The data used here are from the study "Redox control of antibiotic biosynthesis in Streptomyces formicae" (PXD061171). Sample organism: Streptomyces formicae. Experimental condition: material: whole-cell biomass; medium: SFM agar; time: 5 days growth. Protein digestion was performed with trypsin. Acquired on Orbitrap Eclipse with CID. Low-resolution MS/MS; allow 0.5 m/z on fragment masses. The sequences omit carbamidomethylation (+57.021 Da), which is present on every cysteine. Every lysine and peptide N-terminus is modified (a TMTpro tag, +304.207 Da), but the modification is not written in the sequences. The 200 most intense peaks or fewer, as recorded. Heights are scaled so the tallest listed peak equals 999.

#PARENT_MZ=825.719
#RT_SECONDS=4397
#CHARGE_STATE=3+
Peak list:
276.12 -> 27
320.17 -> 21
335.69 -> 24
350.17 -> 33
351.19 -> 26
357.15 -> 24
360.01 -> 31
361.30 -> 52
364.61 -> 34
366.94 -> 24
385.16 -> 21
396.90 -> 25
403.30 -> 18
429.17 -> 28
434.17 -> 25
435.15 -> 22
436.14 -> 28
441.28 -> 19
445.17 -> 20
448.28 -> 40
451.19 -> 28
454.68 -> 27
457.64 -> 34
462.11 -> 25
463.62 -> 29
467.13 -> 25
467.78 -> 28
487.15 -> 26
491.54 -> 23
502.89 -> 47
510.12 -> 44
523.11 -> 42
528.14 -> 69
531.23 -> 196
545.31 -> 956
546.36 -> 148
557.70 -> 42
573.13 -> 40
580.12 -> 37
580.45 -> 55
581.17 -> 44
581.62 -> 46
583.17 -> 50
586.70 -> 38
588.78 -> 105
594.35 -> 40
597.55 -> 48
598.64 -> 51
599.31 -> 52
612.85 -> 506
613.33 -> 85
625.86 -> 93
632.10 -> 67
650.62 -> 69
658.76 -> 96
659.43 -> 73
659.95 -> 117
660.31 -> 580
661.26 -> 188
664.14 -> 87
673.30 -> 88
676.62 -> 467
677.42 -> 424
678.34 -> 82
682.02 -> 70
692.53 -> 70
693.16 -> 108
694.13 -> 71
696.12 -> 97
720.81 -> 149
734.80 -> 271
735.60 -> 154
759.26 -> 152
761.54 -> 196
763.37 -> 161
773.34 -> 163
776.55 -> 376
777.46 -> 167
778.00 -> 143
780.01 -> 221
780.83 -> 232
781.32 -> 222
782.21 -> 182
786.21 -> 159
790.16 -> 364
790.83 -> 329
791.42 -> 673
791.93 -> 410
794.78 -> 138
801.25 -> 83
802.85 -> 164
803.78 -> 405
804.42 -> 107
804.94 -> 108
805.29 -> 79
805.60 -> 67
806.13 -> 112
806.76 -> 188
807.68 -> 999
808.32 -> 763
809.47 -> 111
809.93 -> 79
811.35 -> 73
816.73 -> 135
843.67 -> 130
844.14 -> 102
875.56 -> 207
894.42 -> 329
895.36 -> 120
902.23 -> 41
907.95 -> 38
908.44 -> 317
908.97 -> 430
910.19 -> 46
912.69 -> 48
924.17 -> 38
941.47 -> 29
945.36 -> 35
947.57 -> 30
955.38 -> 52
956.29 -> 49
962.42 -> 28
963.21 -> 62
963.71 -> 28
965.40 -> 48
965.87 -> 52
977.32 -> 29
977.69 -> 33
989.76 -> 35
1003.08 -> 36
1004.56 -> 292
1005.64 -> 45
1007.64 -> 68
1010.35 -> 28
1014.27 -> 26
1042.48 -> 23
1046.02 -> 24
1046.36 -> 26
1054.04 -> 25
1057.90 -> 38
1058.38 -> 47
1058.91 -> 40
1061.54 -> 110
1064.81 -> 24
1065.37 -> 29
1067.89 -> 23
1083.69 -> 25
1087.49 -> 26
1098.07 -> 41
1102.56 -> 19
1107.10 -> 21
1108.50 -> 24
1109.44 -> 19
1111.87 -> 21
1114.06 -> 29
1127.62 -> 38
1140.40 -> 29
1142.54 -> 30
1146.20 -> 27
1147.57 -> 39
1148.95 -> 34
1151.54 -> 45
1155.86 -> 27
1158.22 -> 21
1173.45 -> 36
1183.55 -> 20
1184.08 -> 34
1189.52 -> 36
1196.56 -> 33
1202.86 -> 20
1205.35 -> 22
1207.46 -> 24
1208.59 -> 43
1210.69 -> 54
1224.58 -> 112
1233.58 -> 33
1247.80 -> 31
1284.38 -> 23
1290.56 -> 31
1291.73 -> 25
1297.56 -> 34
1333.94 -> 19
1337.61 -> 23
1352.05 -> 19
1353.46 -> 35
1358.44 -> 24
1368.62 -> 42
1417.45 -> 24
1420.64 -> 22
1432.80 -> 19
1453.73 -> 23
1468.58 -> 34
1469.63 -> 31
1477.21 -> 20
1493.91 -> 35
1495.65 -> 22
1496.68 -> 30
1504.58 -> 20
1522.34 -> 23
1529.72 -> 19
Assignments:
361.30 y3
448.28 y4
545.31 y5
660.31 y6
894.42 y8
801.25 y14^2
776.55 b5
875.56 b6
1004.56 b7
1061.54 b8
1224.58 b9
612.85 b9^2
734.80 b11^2
791.42 b12^2
908.44 b14^2
546.36 y5+i
661.26 y6+i
777.46 b5+i
895.36 y8+i
1005.64 b7+i
Rank 1: EAAAEVEGYEDLAYDPSGER
Conf.: 0.99
Elemental formula: C100[13C]7H160N24[15N]2O41 | Calculated mass: 2474.1410 Da | Explained intensity: 28% | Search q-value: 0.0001 | Species: Streptomyces formicae | Measured neutral mass: 2474.135 Da | Residues the ladder does not order: E1-E5, E10-D11, A13-Y14, G18-R20